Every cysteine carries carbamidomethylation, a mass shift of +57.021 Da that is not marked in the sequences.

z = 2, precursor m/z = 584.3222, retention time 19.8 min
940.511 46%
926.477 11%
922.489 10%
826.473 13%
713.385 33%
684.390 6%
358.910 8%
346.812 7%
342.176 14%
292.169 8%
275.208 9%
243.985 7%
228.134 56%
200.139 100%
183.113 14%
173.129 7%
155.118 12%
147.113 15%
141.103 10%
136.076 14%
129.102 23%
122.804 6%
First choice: NLNISSTYKK
Est. probability: 99%
Modified residues: none
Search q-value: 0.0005
Precursor neutral mass: 1166.630 Da
Stretches of unproven order: N1-L2, S5-Y8
Fragment matches: y1-H2O = 129.102, imm. Y = 136.076, y1 = 147.113, a2 = 200.139, b2 = 228.134, y2 = 275.208, b3 = 342.176, y6 = 713.385, y7 = 826.473, y8 = 940.511

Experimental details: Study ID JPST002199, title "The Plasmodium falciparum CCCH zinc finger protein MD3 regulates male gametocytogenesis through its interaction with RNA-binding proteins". Recorded for this sample: organism: Plasmodium falciparum. Protease used: trypsin. Fragmentation by HCD.